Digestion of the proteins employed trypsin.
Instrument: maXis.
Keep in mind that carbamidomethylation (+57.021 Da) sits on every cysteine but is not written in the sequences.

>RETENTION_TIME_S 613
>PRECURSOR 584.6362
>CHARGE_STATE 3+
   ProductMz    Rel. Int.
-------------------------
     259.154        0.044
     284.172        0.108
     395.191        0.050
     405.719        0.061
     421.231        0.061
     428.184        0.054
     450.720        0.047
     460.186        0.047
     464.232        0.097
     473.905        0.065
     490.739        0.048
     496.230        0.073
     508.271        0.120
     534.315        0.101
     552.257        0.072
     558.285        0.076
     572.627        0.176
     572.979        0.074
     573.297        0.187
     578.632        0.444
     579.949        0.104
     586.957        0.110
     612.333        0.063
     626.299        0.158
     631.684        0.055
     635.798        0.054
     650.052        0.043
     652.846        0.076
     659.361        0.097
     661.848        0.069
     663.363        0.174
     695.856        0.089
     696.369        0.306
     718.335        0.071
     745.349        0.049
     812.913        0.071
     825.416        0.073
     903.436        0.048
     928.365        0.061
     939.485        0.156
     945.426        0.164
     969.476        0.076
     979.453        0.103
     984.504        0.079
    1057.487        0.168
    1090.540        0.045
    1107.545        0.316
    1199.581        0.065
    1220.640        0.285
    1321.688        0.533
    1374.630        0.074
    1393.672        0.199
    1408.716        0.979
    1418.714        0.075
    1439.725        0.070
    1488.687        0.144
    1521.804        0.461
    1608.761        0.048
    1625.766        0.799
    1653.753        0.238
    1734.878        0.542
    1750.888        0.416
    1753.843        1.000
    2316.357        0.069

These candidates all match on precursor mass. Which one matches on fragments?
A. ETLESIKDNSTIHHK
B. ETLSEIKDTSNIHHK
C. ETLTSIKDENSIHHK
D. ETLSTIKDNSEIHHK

Option D. b and y ion matches: 5 for A, 6 for B, 8 for C and 10 for D.

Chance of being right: 99%
Labelled peaks:
y2	284.172
y3	421.231
y4	534.315
prec-18^3	578.632
y5	663.363
y12-18^2	695.856
y8	979.453
b9-18	984.504
y9	1107.545
y10	1220.640
y11	1321.688
y12	1408.716
y13	1521.804